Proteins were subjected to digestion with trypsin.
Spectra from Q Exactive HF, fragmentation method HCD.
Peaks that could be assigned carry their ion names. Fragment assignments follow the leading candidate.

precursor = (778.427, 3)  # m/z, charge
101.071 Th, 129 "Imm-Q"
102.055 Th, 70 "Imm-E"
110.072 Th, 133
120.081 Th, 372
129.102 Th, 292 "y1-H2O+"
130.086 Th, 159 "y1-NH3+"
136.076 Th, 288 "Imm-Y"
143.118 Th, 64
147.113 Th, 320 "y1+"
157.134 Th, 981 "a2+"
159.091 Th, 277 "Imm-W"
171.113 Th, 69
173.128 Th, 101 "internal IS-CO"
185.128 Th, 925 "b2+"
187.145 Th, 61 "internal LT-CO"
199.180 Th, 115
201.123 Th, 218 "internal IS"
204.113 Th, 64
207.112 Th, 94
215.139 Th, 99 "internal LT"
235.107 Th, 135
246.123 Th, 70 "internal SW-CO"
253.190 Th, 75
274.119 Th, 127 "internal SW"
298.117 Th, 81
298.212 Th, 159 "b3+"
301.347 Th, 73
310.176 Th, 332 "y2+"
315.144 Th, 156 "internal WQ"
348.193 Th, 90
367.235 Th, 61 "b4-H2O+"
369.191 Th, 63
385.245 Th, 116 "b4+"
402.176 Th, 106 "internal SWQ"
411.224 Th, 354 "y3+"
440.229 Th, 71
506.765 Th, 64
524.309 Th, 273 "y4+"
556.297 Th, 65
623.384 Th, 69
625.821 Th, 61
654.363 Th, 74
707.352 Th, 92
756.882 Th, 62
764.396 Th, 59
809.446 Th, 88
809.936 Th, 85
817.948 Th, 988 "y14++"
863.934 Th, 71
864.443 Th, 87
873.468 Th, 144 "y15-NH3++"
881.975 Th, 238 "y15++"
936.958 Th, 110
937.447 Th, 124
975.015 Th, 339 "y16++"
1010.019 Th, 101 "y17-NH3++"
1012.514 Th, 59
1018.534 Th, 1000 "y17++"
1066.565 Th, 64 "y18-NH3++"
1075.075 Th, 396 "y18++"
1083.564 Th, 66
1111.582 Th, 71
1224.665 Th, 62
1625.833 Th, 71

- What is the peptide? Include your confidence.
  ALISWQPPRAAIENYVLTYK, probability 99%

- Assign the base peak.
  The m/z 1018.534 peak is y17++, meaning the last 17 residues (SWQPPRAAIENYVLTYK), charge 2+.

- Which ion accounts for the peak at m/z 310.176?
  m/z 310.176: y2+, the last 2 residues (YK), charge 1+.